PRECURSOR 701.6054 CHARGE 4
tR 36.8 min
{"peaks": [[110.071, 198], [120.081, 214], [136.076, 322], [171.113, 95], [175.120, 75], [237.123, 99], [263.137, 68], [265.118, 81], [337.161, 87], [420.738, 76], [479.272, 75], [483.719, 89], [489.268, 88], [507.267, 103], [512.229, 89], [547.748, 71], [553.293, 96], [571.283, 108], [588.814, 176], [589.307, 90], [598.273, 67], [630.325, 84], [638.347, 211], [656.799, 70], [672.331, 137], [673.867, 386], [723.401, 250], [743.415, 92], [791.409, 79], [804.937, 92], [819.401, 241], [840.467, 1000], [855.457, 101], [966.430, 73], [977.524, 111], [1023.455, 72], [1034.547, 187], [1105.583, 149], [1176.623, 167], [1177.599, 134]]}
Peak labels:
y1 175.120
y6 630.325
y7 743.415
y8 840.467
y8++ 420.738
y9 977.524
y9++ 489.268
y10 1034.547
y11 1105.583
y11++ 553.293
y12 1176.623
y12++ 588.814
y13++ 638.347
y14++ 673.867
y15++ 723.401
y16++ 804.937
y17++ 855.457
b5 571.283
b6 672.331
b7 819.401
b8 966.430
b8++ 483.719
b9 1023.455
b9++ 512.229
b10++ 547.748
b11++ 598.273
int(VA) 171.113
int(TY-CO) 237.123
int(YV) 263.137
int(TY) 265.118
int(AAGH) 337.161
Imm-H 110.071
Imm-F 120.081
Imm-Y 136.076
Best match: TTRPDTFM[Oxidation]GATYVAVAAGHPLAQQGAR (very high)
Modifications: oxidation on M8; Precursor error: +1.9 ppm; Share of listed intensity explained: 91%; Cleavages seen: 18 of 26; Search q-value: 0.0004; Precursor neutral mass: 2802.392 Da; Specificity: one end was not made by the enzyme; Stretches of unproven order: T1-D5, A22-A26

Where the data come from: Peptides were produced with trypsin as the protease. The instrument in this experiment was Q Exactive; ions were fragmented by HCD.